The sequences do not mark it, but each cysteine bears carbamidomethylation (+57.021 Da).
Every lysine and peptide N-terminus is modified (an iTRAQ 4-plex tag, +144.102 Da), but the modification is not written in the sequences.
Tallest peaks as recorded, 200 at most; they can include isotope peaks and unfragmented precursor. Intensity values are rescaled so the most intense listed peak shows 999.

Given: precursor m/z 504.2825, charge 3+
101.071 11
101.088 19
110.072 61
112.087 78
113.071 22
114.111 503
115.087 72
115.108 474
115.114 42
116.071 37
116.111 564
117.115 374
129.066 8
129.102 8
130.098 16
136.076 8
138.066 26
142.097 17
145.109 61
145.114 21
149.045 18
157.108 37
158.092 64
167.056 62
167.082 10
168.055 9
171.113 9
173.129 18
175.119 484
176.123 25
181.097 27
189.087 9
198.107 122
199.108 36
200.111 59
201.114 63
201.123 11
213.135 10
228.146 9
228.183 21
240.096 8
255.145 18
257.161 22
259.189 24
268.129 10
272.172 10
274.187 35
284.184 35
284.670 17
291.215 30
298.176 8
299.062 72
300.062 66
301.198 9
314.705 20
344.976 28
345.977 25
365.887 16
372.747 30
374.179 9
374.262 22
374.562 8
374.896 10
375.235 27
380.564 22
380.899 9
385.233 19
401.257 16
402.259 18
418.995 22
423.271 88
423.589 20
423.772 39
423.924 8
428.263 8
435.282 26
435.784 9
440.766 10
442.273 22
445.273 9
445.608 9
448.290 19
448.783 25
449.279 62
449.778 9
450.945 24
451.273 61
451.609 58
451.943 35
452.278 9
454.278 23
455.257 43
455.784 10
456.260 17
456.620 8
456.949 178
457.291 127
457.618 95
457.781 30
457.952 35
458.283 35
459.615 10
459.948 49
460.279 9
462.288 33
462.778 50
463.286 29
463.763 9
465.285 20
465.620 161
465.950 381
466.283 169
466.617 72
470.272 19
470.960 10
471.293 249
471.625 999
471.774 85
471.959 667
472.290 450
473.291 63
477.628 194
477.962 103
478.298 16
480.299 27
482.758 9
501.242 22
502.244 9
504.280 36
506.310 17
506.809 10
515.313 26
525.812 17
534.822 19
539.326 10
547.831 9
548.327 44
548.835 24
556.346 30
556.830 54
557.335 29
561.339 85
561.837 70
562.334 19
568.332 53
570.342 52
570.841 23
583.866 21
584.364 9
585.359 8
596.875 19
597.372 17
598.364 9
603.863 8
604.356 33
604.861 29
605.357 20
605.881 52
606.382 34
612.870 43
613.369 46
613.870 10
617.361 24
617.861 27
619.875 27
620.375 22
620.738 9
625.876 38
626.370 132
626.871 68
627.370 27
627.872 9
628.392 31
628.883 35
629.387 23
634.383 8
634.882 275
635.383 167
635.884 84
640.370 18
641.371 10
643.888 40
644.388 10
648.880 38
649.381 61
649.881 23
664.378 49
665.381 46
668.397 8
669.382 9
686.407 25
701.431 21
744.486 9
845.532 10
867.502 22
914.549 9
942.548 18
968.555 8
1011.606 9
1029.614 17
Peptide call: RTPS[+79.9663]TKPTVR
Confidence: 0.98
Modified residues: phosphorylation on S4
Elemental formula: C56[13C]6H112N19[15N]2O20P
Calculated monoisotopic mass: 1509.8272 Da
Precursor error: -1.0 ppm
Explained intensity: 50%
Bond coverage: 6 of 9
Assignments: Imm-R-NH3 112.087, tag reporter 114.111, tag reporter 115.108, tag reporter 115.114, tag reporter 116.111, tag reporter 117.115, tag ion 145.109, y1-H2O 157.108, y1-NH3 158.092, y1 175.119, y1 M+1 176.123, y2-NH3 257.161, y2 274.187, b4-H3PO4++ 284.670, int PTV 298.176, y5++ 372.747, a2 374.262, y3 375.235, b2-NH3 385.233, b2 402.259, y6++ 423.271, y6++ M+1 423.772, y4-H2O 454.278, y4-NH3 455.257, y4-NH3 M+1 456.260, y7-H3PO4++ 457.781, y7-H3PO4++ M+1 458.283, b6-H3PO4++ 471.293, precursor-H3PO4+++ 471.625, precursor-H3PO4+++ M+1 471.959, precursor-H3PO4+++ M+2 472.290, precursor+++ 504.280, y8-H3PO4++ 506.310, y8-H3PO4++ M+1 506.809, y9-H3PO4++ 556.830, y9-H3PO4++ M+1 557.335, b4-H3PO4 568.332, b8-H3PO4++ 570.342, b8-H3PO4++ M+1 570.841, b9-H3PO4++ 619.875, b9-H3PO4++ M+1 620.375, b5-H3PO4 669.382, y5 744.486, y6 845.532, y7-H3PO4 914.549, y8-H3PO4 1011.606

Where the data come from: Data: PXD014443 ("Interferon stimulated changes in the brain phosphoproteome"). Derived from Mus musculus. Enzyme: trypsin. Acquired on Q Exactive.